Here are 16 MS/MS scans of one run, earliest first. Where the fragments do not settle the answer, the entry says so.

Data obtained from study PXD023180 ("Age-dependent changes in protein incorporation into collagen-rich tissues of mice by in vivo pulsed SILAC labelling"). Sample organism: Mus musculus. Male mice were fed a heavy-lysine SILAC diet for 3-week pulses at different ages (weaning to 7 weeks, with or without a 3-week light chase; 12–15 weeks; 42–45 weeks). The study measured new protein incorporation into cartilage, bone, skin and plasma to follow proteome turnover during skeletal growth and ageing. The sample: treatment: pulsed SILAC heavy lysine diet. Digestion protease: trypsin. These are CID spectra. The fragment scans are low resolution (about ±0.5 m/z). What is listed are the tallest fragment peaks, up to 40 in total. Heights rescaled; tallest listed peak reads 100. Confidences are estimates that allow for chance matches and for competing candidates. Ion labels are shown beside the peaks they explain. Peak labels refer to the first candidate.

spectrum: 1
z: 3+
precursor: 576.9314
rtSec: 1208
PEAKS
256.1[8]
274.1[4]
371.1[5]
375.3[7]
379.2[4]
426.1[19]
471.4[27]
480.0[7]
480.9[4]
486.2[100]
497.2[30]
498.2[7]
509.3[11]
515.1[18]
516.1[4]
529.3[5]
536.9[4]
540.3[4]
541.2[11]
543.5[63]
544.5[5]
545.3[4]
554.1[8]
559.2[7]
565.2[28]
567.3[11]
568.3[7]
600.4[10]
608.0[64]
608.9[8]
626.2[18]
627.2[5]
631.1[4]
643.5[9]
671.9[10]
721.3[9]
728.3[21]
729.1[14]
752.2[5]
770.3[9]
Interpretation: no peptide assigned

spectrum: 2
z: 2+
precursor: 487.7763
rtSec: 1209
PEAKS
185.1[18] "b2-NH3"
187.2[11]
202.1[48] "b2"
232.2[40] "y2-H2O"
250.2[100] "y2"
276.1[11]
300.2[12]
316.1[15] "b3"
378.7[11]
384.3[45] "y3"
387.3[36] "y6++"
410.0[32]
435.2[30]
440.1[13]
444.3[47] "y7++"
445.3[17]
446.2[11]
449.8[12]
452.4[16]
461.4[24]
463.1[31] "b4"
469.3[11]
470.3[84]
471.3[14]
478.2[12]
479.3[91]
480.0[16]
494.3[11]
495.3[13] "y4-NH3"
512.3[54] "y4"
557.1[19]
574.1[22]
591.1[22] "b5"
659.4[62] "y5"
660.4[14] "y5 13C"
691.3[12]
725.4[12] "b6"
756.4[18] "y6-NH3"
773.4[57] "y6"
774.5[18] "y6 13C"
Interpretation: SNNFQK[+6.0201]PK[+6.0201], almost certain
Modified residues: a heavy SILAC label on K6 and a heavy SILAC label on K8
Molecular formula: C30[13C]12H67N13O13
Bonds covered: 6 of 7

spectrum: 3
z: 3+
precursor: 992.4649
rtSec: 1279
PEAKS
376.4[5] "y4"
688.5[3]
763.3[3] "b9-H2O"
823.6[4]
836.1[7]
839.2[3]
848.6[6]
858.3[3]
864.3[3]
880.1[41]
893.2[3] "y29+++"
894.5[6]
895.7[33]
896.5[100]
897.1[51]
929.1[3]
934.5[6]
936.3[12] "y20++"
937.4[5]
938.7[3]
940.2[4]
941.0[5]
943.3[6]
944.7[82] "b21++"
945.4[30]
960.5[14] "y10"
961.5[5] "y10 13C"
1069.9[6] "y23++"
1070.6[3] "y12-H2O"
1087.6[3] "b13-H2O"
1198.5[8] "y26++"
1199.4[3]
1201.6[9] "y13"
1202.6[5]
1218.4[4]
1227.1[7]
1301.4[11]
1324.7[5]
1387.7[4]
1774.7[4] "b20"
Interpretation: GPSGPQGP[+15.9949]SGPP[+15.9949]GPKGNSGEP[+15.9949]GAP[+15.9949]GNKGDTGAK, less likely; alternatively GP[+15.9949]SGPQGPSGPP[+15.9949]GPKGNSGEP[+15.9949]GAP[+15.9949]GNKGDTGAK, less likely; alternatively GPSGP[+15.9949]QGPSGPP[+15.9949]GPKGNSGEP[+15.9949]GAP[+15.9949]GNKGDTGAK, less likely
The doubt is over which residue is modified.

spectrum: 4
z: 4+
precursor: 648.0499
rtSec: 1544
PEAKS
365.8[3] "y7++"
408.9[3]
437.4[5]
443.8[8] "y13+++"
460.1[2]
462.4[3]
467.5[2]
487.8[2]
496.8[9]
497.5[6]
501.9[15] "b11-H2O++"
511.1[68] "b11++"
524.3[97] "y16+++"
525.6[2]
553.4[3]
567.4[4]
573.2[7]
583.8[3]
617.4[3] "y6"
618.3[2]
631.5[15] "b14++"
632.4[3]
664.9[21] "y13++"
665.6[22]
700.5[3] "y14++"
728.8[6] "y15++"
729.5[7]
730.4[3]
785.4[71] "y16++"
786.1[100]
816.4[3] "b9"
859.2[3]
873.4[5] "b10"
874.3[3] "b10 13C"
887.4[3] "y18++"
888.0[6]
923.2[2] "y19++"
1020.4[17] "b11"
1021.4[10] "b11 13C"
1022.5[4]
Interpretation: GEHGPP[+15.9949]GPAGFP[+15.9949]GAP[+15.9949]GQNGEP[+15.9949]GAKGER, less likely; alternatively GEHGPPGP[+15.9949]AGFP[+15.9949]GAP[+15.9949]GQNGEP[+15.9949]GAKGER, less likely
The doubt is over which residue is modified.

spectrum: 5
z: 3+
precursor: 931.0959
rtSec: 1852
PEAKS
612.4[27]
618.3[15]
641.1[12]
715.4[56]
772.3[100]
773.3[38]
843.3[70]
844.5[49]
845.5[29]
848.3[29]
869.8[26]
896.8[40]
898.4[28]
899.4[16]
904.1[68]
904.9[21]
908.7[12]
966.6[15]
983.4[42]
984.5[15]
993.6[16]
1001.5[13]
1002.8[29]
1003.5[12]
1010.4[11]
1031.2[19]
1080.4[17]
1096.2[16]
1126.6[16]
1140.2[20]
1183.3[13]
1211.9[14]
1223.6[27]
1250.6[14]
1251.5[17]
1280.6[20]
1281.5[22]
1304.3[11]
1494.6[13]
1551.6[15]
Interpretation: none found

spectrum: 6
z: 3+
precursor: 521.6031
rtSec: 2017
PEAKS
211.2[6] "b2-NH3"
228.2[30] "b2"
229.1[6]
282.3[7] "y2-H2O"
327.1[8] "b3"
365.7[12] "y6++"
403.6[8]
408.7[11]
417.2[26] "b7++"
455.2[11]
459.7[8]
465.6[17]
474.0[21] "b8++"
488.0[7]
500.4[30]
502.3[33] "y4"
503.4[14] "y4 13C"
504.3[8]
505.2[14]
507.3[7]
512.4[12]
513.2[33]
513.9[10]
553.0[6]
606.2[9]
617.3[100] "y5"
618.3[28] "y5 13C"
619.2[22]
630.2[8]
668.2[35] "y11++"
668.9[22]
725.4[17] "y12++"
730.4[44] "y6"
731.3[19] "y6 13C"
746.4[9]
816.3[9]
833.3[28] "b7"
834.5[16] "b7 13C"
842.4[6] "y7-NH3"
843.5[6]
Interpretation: LNVK[+6.0201]NEELDAMM[+15.9949]K[+6.0201], about even; alternatively LNVK[+6.0201]NEELDAM[+15.9949]MK[+6.0201], about even
The doubt is over which residue is modified.

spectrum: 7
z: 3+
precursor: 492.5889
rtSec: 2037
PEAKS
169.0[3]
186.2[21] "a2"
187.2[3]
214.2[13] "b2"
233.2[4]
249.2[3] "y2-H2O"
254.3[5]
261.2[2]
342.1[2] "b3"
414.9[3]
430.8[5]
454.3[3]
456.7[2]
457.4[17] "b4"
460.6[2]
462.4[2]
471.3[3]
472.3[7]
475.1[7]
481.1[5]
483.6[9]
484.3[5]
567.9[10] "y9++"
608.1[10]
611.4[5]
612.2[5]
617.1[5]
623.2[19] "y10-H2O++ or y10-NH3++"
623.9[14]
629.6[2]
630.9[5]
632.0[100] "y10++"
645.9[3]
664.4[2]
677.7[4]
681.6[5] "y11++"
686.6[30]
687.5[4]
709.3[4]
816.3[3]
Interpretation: NVQDNLEDFK[+6.0201]NK[+6.0201], less likely

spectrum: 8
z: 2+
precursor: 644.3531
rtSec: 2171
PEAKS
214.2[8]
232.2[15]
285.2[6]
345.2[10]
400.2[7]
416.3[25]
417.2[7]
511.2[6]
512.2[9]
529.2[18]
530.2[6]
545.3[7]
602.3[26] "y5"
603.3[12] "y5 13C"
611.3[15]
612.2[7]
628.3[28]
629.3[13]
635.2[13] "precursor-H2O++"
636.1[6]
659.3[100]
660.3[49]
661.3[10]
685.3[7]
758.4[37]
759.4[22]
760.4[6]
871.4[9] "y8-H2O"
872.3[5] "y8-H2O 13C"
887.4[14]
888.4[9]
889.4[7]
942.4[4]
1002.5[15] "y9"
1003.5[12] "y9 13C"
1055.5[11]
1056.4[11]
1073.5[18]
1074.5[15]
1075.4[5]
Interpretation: LGDLDTALHQAK[+6.0201], about even

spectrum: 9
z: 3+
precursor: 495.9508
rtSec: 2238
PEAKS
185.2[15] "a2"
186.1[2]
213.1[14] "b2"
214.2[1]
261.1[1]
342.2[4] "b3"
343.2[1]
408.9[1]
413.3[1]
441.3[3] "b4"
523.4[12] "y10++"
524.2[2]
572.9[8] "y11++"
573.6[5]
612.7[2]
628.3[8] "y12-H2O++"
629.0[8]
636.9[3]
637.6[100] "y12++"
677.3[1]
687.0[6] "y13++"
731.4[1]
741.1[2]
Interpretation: LVEVGGDVQLHSVK[+6.0201], highly likely
Modified residues: a heavy SILAC label on K14
Molecular formula: C59[13C]6H110N18O21
Bonds covered: 4 of 13
Source protein: Galectin (Lgals7, Q9CRB1)
Location: 121-134

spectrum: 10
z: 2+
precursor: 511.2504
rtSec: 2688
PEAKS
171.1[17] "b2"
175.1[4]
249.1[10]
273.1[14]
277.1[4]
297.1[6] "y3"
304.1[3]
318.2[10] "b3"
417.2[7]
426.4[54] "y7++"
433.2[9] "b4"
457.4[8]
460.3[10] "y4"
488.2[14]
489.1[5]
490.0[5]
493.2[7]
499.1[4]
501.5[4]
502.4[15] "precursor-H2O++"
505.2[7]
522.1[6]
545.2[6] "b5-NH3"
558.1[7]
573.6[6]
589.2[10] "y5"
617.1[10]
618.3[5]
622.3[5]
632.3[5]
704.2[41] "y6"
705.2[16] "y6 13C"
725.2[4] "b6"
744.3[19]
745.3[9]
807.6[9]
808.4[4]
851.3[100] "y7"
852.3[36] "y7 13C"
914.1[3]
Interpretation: GLFDEYGSK[+6.0201], almost certain
Modified residues: a heavy SILAC label on K9
Molecular formula: C40[13C]6H66N10O16
Bonds covered: 5 of 8
Source protein: Endoplasmin (Hsp90b1, P08113)
Location: 396-404

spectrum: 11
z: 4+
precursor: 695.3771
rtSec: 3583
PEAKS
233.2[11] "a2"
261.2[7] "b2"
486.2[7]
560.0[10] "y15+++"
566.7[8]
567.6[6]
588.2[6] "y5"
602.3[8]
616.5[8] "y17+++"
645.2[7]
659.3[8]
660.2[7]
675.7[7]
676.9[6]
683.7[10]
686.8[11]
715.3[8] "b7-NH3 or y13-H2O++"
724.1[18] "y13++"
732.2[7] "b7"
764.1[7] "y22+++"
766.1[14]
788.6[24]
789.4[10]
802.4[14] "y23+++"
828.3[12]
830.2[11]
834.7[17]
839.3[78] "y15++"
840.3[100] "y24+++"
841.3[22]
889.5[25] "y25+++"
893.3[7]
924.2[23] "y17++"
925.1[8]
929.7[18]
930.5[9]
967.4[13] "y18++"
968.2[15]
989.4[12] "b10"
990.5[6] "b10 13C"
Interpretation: IFNNGADLSGITEENAPLK[+6.0201]LSQAVHK[+6.0201], almost certain
Modified residues: a heavy SILAC label on K19 and a heavy SILAC label on K26
Molecular formula: C109[13C]12H196N34O40
Bonds covered: 11 of 25

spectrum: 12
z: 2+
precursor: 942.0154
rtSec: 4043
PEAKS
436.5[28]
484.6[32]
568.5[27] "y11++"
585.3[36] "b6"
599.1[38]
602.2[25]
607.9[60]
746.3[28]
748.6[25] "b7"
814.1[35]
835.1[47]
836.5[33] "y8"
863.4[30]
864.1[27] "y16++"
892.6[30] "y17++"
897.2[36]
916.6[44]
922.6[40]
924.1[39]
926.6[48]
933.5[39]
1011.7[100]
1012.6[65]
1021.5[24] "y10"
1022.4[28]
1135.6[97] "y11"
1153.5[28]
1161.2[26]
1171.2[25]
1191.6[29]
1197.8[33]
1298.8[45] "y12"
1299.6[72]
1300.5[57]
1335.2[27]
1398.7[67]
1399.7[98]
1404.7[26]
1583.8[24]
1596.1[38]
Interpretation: VGLSDLYNGQILETIGGK[+6.0201], more likely than not

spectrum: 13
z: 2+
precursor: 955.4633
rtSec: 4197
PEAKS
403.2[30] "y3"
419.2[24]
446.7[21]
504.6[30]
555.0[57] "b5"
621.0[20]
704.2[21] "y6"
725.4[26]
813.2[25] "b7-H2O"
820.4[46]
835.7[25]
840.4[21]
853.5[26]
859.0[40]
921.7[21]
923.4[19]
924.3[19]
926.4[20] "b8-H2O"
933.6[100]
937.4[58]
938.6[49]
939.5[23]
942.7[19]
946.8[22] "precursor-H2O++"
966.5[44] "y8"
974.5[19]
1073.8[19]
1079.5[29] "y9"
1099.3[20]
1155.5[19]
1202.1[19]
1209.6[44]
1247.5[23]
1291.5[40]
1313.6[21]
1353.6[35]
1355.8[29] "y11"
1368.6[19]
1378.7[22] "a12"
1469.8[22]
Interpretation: TPDQIM[+15.9949]ELFDSITYSK[+6.0201], more likely than not

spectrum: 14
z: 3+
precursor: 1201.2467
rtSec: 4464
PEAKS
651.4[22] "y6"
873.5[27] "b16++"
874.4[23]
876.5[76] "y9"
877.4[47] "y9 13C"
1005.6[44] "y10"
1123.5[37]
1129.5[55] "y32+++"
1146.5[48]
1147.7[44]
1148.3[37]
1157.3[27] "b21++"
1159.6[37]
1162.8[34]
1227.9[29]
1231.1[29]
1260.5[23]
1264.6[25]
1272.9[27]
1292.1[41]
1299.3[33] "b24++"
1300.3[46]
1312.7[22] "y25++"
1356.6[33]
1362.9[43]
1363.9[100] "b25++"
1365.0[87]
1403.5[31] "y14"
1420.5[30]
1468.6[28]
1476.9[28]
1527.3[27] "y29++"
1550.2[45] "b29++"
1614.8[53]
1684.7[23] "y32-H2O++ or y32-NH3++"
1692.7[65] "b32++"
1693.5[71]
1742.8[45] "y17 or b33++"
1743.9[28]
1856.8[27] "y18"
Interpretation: DTFKGMNALHVLEMSANPLENNGIEPGAFEGVTV, highly likely
Modified residues: none
Molecular formula: C157H245N41O52S2
Bonds covered: 11 of 33
Source protein: Asporin (Aspn, Q99MQ4)
Location: 182-215
Cleavage: one end was not made by the enzyme

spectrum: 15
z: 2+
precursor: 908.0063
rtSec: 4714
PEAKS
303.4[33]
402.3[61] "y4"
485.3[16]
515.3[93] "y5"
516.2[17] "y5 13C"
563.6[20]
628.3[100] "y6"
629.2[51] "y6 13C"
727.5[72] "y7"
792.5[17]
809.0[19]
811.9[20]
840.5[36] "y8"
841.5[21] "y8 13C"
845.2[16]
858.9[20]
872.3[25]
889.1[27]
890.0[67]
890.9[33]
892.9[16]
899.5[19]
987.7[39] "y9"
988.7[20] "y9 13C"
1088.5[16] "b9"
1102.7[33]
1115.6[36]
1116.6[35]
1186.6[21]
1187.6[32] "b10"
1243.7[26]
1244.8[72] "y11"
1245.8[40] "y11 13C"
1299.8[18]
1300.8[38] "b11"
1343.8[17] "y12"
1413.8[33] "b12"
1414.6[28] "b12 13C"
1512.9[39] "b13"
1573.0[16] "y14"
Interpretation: IEDNVQQ[+0.9840]FLVLLVAGR, about even; alternatively IEDNVQ[+0.9840]QFLVLLVAGR, about even
The doubt is over which residue is modified.
Source protein: Collagen alpha-3(VI) chain (Col6a3, E9PWQ3)
Location: 935-950

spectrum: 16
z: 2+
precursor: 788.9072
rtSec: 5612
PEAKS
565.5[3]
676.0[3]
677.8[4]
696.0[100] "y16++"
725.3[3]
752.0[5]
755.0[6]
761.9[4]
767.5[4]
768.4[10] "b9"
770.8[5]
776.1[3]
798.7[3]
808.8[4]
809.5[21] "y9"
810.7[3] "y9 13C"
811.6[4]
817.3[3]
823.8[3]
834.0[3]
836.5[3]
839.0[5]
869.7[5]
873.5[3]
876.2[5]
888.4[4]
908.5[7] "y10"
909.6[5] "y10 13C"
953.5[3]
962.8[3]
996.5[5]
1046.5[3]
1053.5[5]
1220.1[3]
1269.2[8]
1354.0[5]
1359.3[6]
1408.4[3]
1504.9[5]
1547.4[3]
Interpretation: GEP[+15.9949]GPAGSVGPVGAVGPR, less likely